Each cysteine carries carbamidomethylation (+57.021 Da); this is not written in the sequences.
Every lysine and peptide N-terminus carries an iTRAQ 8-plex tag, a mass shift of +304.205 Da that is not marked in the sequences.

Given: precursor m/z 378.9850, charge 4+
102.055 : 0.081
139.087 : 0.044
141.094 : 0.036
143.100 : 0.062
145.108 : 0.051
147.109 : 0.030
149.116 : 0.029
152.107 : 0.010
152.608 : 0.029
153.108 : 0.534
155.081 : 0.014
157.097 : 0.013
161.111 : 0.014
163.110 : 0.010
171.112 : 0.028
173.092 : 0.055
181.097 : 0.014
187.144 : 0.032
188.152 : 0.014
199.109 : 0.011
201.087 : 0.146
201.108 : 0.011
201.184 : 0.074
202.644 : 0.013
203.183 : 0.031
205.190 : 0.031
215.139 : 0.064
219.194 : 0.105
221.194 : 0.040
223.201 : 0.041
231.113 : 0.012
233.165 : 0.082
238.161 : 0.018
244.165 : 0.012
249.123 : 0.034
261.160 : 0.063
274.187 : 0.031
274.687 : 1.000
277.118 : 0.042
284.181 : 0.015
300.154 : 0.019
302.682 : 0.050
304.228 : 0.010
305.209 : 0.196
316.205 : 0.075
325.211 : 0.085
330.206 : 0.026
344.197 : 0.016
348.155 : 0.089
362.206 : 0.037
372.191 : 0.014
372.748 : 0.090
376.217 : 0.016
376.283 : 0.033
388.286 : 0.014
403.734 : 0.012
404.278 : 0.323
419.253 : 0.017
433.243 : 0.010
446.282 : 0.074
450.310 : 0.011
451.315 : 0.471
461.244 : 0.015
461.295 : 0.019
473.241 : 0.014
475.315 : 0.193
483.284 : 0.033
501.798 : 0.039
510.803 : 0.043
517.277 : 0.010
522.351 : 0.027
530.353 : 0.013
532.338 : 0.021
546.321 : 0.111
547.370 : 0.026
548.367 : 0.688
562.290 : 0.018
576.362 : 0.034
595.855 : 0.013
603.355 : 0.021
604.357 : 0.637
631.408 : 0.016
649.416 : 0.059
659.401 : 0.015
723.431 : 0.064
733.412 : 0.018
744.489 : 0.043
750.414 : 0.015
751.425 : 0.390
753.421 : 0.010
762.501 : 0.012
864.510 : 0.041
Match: VAEFLTPK
ID confidence: 99%
Mods: only the fixed ones; Share of listed intensity explained: 74%; Protein match: Gfo/Idh/MocA-like oxidoreductase N-terminal domain-containing protein (PHATRDRAFT_49287, B7GA38); Taxon: Phaeodactylum tricornutum; Measured neutral mass: 1511.911 Da
Marked peaks: y(1) (451.315), y(2) (548.367), y(2)++ (274.687), y(3) (649.416), y(3)++ (325.211), y(4) (762.501), b(1) (404.278), b(2) (475.315), b(3) (604.357), b(4) (751.425), b(5) (864.510), y(2)-H2O (530.353), y(3)-H2O (631.408), y(3)-H2O++ (316.205), y(4)-H2O (744.489), y(4)-H2O++ (372.748), y(5)-H2O++ (446.282), y(6)-H2O++ (510.803), y(7)-H2O++ (546.321), b(4)-H2O (733.412), a(1) (376.283), a(3) (576.362), a(4) (723.431), AE-CO internal (173.092), LT-CO internal (187.144), AE internal (201.087), LT internal (215.139), FL-CO internal (233.165), EF-CO internal (249.123), FL internal (261.160), EF internal (277.118), FLT-H2O internal (344.197), AEF internal (348.155), FLT internal (362.206), immonium E (102.055), cleaved tag (305.209)

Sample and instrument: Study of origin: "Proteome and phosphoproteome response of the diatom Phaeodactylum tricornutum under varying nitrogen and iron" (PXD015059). The biological source of the sample is Phaeodactylum tricornutum. Proteins were subjected to digestion with trypsin. Analysis was carried out on LTQ Orbitrap Velos.